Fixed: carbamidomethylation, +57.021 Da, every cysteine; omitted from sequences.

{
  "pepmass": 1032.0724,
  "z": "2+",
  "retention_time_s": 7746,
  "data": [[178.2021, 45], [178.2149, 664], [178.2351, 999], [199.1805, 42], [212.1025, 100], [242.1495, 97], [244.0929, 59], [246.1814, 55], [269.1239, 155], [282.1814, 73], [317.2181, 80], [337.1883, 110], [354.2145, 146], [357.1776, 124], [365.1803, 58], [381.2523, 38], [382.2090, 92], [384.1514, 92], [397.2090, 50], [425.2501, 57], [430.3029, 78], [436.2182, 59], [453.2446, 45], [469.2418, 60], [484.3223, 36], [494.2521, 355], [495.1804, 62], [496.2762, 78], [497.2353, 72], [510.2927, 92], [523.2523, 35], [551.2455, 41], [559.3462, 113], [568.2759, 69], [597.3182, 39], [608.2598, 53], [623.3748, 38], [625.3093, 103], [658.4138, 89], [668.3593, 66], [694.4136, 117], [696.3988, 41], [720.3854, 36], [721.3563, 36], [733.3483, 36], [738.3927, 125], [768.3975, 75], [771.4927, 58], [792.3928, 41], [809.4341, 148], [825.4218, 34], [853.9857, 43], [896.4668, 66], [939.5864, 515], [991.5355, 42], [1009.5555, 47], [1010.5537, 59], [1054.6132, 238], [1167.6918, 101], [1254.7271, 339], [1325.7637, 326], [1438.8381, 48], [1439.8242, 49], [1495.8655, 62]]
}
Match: LQDPNGLASIDPALVELAVK [confident, 99%]
Formula: C92H155N23O30
Calculated monoisotopic mass: 2062.1310 Da
Matched intensity: 45%
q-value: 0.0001
Protein: (thale cress) hypothetical protein (At5g18540, A0A178ULJ7)
Protein's organism: Arabidopsis thaliana
Order not fixed by the main ion series: L1-Q2, P4-N5, P12-A13, V19-K20
Explained peaks: b2 (242.15); y2 (246.18); int. PNG (269.12); int. PAL (282.18); y3 (317.22); b3 (357.18); int. PALV (381.25); int. PNGL (382.21); int. DPNG (384.15); int. IDPA (397.21); y4 (430.30); b4-18 (436.22); int. PNGLA (453.24); int. PALVE (510.29); b5-17 (551.25); y5 (559.35); b5 (568.28); b6-17 (608.26); int. PALVEL (623.37); y6 (658.41); b7-17 (721.36); y7 (771.49); b8-17 (792.39); y17^2 (853.99); y9 (939.59); y10 (1054.61); y11 (1167.69); y12 (1254.73); y13 (1325.76); y14 (1438.84); y15 (1495.87)

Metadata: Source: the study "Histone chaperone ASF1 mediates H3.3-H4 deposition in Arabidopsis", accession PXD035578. The sample analysed here came from Arabidopsis thaliana. Recorded for this sample: strain: Col-0; method: IP-MS, 140 min gradient, Orbitrap. The protease here was trypsin. Ion dissociation was performed by HCD.